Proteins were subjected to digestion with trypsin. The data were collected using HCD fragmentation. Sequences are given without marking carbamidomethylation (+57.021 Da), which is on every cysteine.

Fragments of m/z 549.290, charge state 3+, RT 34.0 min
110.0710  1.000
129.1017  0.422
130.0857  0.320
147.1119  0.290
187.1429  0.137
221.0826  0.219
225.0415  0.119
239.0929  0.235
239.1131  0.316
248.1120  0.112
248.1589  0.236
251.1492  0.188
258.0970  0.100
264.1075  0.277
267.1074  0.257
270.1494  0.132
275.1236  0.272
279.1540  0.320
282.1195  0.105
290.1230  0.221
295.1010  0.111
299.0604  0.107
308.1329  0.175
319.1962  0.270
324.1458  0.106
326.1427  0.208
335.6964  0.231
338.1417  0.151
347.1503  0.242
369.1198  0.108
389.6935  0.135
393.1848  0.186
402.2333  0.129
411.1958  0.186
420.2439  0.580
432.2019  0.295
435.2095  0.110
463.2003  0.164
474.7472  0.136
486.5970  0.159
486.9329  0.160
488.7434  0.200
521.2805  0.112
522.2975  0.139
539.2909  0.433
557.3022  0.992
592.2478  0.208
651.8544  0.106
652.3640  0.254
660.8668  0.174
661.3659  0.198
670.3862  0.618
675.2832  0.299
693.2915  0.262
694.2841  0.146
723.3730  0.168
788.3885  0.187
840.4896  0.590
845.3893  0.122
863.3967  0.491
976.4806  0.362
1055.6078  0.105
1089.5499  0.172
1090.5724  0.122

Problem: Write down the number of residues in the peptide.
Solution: Number of residues: 15.

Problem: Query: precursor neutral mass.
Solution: 1644.848 Da, where the mass equals 3 times (m/z − 1.00728).

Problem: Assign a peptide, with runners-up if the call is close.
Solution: STHHETLGLIHTATK 99%

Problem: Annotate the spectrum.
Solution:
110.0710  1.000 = H immonium
129.1017  0.422 = y1-H2O
130.0857  0.320 = y1-NH3
147.1119  0.290 = y1
187.1429  0.137 = ?
221.0826  0.219 = ?
225.0415  0.119 = ?
239.0929  0.235 = ?
239.1131  0.316 = internal TH
248.1120  0.112 = ?
248.1589  0.236 = y2
251.1492  0.188 = internal IH
258.0970  0.100 = ?
264.1075  0.277 = ?
267.1074  0.257 = internal HE
270.1494  0.132 = y5-H2O^2+
275.1236  0.272 = internal HH
279.1540  0.320 = y5^2+
282.1195  0.105 = ?
290.1230  0.221 = ?
295.1010  0.111 = ?
299.0604  0.107 = ?
308.1329  0.175 = b3-H2O
319.1962  0.270 = y3
324.1458  0.106 = ?
326.1427  0.208 = b3
335.6964  0.231 = y6^2+
338.1417  0.151 = b6-H2O^2+
347.1503  0.242 = b6^2+
369.1198  0.108 = ?
389.6935  0.135 = ?
393.1848  0.186 = ?
402.2333  0.129 = y4-H2O
411.1958  0.186 = internal HTAT
420.2439  0.580 = y4
432.2019  0.295 = b8^2+
435.2095  0.110 = a4
463.2003  0.164 = b4
474.7472  0.136 = ?
486.5970  0.159 = y13^3+
486.9329  0.160 = y13^3+ iso1
488.7434  0.200 = b9^2+
521.2805  0.112 = ?
522.2975  0.139 = ?
539.2909  0.433 = y5-H2O
557.3022  0.992 = y5
592.2478  0.208 = b5
651.8544  0.106 = y12-H2O^2+
652.3640  0.254 = ?
660.8668  0.174 = y12^2+
661.3659  0.198 = y12^2+ iso1
670.3862  0.618 = y6
675.2832  0.299 = b6-H2O
693.2915  0.262 = b6
694.2841  0.146 = ?
723.3730  0.168 = ?
788.3885  0.187 = ?
840.4896  0.590 = y8
845.3893  0.122 = b8-H2O
863.3967  0.491 = b8
976.4806  0.362 = b9
1055.6078  0.105 = ?
1089.5499  0.172 = ?
1090.5724  0.122 = ?